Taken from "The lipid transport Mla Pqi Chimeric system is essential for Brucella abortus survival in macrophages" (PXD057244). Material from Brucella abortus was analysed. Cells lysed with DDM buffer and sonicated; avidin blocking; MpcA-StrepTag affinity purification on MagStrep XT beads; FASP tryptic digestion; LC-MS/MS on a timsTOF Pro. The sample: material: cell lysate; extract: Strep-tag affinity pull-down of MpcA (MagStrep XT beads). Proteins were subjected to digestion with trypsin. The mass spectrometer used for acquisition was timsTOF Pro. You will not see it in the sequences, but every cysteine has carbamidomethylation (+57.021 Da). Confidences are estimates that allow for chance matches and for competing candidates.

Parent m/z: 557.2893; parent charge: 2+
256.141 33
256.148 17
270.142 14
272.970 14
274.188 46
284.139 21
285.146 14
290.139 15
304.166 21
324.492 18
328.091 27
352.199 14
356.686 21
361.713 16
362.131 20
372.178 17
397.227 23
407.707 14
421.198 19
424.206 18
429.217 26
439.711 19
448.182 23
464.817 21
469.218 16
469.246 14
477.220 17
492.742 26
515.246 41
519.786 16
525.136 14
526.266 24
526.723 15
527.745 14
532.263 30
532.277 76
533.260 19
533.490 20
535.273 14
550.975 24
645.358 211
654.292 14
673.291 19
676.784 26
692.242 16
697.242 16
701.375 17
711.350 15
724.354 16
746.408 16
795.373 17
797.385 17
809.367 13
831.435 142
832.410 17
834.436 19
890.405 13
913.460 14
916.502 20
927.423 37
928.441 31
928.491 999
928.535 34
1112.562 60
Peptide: GQPWLEEVR
Conf.: confident
Other candidates: none in contention
Modified residues: none
Elemental formula: C50H76N14O15
Precursor mass error: +2.3 ppm
Bond coverage: 6 of 8
From protein: Hypothetical transglycolase (BruAb1_1443, Q57C61)
Location: 248-256
Organism: Brucella abortus
Neutral mass: 1112.564 Da
Order not shown by the fragments: G1-Q2, V8-R9
Ions assigned:
- 274.188: y2
- 284.139: int(PW)
- 372.178: int(LEE)
- 397.227: int(PWL)
- 407.707: y6-NH3 2+
- 429.217: int(WLE)
- 469.218: b4
- 515.246: y4-NH3
- 526.266: int(PWLE)
- 532.277: y4
- 645.358: y5
- 711.350: b6
- 831.435: y6
- 928.491: y7